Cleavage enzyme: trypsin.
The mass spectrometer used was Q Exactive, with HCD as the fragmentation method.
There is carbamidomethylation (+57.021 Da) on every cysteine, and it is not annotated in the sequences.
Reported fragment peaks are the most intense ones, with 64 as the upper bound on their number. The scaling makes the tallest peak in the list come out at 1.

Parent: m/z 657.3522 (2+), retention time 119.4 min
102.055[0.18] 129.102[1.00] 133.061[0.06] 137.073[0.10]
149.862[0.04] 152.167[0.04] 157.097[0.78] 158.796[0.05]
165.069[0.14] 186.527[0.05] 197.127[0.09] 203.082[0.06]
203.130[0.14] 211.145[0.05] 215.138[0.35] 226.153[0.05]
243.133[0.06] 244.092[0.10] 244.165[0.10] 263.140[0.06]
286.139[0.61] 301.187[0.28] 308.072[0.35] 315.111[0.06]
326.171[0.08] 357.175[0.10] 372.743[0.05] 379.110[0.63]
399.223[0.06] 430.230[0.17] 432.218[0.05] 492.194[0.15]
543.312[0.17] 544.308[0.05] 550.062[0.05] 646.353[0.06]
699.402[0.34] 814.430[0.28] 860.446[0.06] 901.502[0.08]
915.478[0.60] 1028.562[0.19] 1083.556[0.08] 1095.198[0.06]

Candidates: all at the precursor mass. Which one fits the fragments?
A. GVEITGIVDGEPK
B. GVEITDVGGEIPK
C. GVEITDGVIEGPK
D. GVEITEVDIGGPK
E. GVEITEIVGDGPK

C, which is GVEITDGVIEGPK. Matched b and y fragment ions: 8 for A, 9 for B, 11 for C, 8 for D and 8 for E.

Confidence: 99%
Marked peaks:
y2: 244.165
y3: 301.187
y4: 430.230
y5: 543.312
y7: 699.402
y8: 814.430
y9: 915.478
y10: 1028.562
b2: 157.097
b3: 286.139
b4: 399.223
y2-18: 226.153
a2: 129.102
int IT-18: 197.127
int IT: 215.138
int EI: 243.133
immonium E: 102.055